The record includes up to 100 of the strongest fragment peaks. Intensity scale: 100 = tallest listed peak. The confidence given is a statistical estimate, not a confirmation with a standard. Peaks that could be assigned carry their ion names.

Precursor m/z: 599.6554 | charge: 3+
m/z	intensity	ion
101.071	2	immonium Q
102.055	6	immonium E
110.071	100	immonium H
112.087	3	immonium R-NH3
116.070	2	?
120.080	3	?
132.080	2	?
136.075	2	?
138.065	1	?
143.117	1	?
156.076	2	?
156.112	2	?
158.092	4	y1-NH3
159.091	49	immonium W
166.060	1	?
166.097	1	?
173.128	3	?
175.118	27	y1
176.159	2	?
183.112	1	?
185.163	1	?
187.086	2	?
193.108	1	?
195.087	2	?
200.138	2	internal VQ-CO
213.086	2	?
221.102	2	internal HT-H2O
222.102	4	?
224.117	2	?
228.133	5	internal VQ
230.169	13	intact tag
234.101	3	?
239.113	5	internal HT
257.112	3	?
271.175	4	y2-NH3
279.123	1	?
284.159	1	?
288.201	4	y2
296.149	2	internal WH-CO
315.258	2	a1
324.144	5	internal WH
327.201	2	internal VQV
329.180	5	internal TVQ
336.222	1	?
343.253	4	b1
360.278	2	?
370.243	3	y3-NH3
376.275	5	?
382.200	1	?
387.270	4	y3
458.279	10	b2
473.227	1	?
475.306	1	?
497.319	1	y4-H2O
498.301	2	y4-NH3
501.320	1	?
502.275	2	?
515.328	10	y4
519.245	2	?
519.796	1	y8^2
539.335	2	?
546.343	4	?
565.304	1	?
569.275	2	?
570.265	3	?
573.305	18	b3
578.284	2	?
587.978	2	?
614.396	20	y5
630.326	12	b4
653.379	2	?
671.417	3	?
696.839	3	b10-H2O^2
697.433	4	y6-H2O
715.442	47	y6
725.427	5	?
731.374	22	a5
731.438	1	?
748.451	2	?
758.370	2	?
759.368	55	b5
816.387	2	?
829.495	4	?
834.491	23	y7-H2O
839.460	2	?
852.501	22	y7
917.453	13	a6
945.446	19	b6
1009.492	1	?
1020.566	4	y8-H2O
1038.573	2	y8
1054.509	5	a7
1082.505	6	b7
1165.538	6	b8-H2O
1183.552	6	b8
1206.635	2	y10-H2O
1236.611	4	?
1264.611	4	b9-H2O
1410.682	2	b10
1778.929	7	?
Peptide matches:
  [+229.1629]-LDDGEWHTVQVLR (0.99)
PTMs: a TMT 6/10/11-plex tag on the N-terminus; Bond coverage: 12 of 12; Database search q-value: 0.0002; Observed mass: 1795.944 Da

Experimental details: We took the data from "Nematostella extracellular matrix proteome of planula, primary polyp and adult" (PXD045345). The sample originates from Nematostella vectensis. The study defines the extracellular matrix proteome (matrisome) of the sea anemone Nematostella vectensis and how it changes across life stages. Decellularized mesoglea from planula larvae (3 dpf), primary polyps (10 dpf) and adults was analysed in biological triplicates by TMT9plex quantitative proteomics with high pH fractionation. Cleavage enzyme: trypsin. The spectra were recorded on Q Exactive.